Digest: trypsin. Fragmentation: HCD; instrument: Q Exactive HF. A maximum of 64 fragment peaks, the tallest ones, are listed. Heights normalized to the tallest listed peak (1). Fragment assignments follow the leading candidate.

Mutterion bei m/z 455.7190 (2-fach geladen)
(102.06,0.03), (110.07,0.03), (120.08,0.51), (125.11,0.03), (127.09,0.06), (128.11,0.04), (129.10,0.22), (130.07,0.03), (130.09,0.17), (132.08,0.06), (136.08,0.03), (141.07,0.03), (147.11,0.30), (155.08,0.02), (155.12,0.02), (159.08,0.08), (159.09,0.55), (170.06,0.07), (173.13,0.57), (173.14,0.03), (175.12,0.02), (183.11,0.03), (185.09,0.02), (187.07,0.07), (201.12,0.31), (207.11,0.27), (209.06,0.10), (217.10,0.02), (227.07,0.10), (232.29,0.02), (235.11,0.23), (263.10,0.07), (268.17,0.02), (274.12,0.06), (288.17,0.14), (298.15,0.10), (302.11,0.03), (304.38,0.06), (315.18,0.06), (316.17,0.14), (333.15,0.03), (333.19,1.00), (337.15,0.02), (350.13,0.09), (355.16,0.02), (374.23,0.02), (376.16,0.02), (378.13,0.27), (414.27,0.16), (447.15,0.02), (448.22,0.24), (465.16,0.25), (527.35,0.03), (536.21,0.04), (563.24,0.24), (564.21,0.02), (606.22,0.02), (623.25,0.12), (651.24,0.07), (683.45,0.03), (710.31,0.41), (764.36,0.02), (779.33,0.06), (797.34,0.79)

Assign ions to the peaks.
147.11 (y1+), 333.19 (y2+), 448.22 (y3+), 563.24 (y4+), 710.31 (y5+), 797.34 (y6+), 201.12 (b2+), 129.10 (y1-H2O+), 130.09 (y1-NH3+), 315.18 (y2-H2O+), 316.17 (y2-NH3+), 779.33 (y6-H2O+), 183.11 (b2-H2O+), 173.13 (a2+), 207.11 (int SF-CO), 217.10 (int SF-H2O), 235.11 (int SF), 263.10 (int FD), 274.12 (int DW-CO), 302.11 (int DW), 350.13 (int SFD), 378.13 (int FDD), 465.16 (int SFDD), 564.21 (int FDDW), 120.08 (immonium F), 159.09 (immonium W)

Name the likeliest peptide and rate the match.
ISFDDWK
Match confidence: 0.99

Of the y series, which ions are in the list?
y1, y2, y3, y4, y5 and y6.

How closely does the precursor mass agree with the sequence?
Compared with the calculated m/z (455.7189), the error amounts to +0.2 ppm.

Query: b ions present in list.
b2.

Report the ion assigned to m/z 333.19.
The identity of the m/z 333.19 peak is y2+: the last 2 residues (WK), charge 1+.